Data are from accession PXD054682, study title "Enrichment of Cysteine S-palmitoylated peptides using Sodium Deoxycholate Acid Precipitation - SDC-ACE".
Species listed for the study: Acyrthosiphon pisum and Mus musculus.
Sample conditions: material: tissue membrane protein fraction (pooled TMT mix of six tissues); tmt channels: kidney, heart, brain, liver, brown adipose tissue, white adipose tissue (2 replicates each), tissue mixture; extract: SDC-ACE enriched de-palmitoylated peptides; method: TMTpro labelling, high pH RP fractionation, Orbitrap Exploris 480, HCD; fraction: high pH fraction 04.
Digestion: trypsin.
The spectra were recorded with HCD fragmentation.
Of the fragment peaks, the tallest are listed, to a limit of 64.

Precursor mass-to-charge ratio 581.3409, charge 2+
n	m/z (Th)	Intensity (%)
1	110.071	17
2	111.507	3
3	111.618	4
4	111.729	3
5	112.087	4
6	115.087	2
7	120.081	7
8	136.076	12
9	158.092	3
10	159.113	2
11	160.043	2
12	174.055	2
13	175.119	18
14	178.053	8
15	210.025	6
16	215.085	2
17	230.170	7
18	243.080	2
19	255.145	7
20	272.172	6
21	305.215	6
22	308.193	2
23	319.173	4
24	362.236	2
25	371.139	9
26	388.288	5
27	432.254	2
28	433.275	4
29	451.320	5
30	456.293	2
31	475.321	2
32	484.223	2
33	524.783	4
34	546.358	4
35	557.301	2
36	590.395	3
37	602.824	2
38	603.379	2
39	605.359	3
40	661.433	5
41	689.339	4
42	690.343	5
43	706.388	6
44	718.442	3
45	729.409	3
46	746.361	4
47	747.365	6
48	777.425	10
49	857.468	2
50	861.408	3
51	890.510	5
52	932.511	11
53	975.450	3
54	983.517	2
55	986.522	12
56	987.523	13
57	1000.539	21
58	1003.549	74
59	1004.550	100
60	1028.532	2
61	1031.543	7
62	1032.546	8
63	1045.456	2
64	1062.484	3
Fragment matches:
y1 175.119
y2 272.172
y4 456.293
y6 729.409
b1 433.275
b2 546.358
b3 706.388
b4 777.425
b5 890.510
y1-NH3 158.092
y2-NH3 255.145
imm R-NH3 112.087
tag ion 305.215
Peptide matches:
1. [TMTpro]-QLC[Carbamidomethyl]ALPR (prob. 80%)
Neutral mass: 1160.667 Da